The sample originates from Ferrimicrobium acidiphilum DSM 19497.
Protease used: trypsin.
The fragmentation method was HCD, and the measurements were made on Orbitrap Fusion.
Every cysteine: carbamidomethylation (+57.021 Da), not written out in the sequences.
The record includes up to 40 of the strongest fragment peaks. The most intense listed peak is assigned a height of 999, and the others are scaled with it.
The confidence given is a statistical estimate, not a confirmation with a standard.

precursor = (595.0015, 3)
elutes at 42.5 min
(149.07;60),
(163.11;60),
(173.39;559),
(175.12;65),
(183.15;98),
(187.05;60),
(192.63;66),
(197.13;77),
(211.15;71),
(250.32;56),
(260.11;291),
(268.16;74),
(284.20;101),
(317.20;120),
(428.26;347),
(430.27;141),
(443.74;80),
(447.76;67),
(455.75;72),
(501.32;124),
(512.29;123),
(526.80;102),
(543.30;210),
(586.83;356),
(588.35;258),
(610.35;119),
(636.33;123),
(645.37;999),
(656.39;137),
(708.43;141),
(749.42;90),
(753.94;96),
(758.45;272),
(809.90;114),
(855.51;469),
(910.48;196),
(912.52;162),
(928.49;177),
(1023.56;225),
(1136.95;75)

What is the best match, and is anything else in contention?
MQIGILGGTGPLGSALAAR 0.99

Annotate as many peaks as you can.
175.12 [y1], 183.15 [int PL-28], 211.15 [int PL], 260.11 [b2], 268.16 [int GPL], 284.20 [int IGI], 317.20 [y3], 428.26 [y9^2], 430.27 [y4], 447.76 [y10-18^2], 501.32 [y5], 526.80 [y12-18^2], 543.30 [b5], 588.35 [y6], 645.37 [y7], 656.39 [b6], 753.94 [y17-17^2], 758.45 [y8], 855.51 [y9], 910.48 [b10-18], 912.52 [y10], 928.49 [b10]

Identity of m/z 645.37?
For m/z 645.37, the assignment is y7: the last 7 residues (GSALAAR), charge 1+.

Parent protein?
NADP oxidoreductase coenzyme F420-dependent (FEAC_02600, A0A0D8FX97), residues 1 to 19.

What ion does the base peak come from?
It is y7 at m/z 645.37: the last 7 residues (GSALAAR), charge 1+.